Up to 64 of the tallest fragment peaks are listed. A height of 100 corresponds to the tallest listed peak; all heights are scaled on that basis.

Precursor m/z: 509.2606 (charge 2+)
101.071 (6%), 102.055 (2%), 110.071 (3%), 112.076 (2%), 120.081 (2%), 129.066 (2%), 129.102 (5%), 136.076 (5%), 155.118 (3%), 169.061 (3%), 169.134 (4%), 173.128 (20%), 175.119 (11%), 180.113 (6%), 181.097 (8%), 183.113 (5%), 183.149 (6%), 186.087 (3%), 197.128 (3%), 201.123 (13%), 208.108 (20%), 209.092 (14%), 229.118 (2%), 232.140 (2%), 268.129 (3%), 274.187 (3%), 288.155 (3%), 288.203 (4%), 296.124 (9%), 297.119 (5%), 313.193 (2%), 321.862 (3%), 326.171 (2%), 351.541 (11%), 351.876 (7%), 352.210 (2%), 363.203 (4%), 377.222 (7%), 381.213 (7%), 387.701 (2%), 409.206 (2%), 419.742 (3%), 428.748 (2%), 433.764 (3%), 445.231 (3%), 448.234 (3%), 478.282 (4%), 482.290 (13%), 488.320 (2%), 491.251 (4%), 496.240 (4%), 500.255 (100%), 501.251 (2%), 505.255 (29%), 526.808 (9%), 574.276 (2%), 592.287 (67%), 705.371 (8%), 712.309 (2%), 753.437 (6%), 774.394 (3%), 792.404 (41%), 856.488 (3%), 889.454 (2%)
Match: QPSLSGC(cam)LR [near certain]
Theoretical neutral mass: 1016.5073 Da
Mass error: -0.7 ppm
Intensity explained: 69%
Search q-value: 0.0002
Stretches of unproven order: none
Fragment assignments: y1 at 175.119, y2 at 288.203, y3 at 448.234, y4 at 505.255, y5 at 592.287, y6 at 705.371, y7 at 792.404, y8 at 889.454, y8++ at 445.231, y5-H2O at 574.276, y7-H2O at 774.394, y7-H2O++ at 387.701, b2-H2O at 208.108, b2-NH3 at 209.092, b3-NH3 at 296.124, b4-NH3 at 409.206, b5-NH3 at 496.240, b7-H2O at 712.309, a1 at 101.071, parent-H2O++ at 500.255, int. SL-CO at 173.128, int. SL-H2O at 183.113, int. SL at 201.123, int. SLS at 288.155

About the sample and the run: The digest was prepared with trypsin. Acquisition details: instrument Orbitrap Exploris 480, fragmentation HCD.